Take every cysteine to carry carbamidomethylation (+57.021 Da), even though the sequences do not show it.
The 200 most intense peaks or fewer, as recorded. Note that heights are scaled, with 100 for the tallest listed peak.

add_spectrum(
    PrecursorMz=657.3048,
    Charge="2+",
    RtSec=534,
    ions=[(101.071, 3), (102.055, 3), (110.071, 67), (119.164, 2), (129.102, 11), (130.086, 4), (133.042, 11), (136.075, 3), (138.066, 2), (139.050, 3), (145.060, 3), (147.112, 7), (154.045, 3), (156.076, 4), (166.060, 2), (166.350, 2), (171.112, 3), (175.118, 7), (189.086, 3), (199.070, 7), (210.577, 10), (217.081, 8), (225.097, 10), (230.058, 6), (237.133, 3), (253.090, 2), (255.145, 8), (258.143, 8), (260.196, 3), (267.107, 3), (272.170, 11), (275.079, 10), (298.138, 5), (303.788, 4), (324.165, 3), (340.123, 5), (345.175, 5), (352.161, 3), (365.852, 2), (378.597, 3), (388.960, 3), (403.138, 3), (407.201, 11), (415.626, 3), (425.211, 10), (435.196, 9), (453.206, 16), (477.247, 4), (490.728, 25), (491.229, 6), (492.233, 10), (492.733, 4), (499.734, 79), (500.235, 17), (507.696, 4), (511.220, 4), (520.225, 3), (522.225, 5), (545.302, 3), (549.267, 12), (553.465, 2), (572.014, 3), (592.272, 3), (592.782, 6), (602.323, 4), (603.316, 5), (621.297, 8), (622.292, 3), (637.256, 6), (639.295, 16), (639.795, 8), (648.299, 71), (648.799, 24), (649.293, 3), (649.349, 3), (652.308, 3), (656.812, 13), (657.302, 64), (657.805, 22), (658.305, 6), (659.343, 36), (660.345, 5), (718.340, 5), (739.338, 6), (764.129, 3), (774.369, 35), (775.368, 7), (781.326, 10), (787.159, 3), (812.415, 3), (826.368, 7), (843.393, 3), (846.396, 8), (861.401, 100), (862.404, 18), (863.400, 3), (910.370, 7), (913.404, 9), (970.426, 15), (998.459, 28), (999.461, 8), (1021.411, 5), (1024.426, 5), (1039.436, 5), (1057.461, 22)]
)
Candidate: ESVHSDGGSSVPR (confident, 99%)
PTMs: none
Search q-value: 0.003
Precursor neutral mass: 1312.595 Da
Identified fragments: y1 at 175.118 | y2 at 272.170 | y5 at 545.302 | y6 at 602.323 | y7 at 659.343 | y8 at 774.369 | y9 at 861.401 | y10 at 998.459 | y10^2+ at 499.734 | y11^2+ at 549.267 | y12^2+ at 592.782 | b2 at 217.081 | b4 at 453.206 | y2-NH3 at 255.145 | y9-H2O at 843.393 | y10-H2O^2+ at 490.728 | b2-H2O at 199.070 | b3-H2O at 298.138 | b4-H2O at 435.196 | b5-H2O at 522.225 | b6-H2O at 637.256 | b11-H2O at 1024.426 | a1 at 102.055 | a2 at 189.086 | a4 at 425.211 | parent-H2O^2+ at 648.299 | parent^2+ at 657.302 | int GS at 145.060 | int HS at 225.097 | int VH at 237.133 | int SVH at 324.165 | int HSD at 340.123 | immonium H at 110.071 | y10-H2O^2+ iso1 at 491.229 | y10^2+ iso1 at 500.235 | parent-H2O^2+ iso1 at 648.799 | parent^2+ iso1 at 657.805 | parent^2+ iso2 at 658.305 | y7 iso1 at 660.345 | y8 iso1 at 775.368 | y9 iso1 at 862.404 | y9 iso2 at 863.400 | y10 iso1 at 999.461

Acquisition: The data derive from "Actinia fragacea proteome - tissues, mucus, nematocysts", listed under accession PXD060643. The origin of the sample is Actinia fragacea. The sample: extract: SDT buffer protein extract, trypsin digest. Cleavage enzyme: trypsin. Peptides were fragmented with HCD and the spectra were recorded on Q Exactive HF.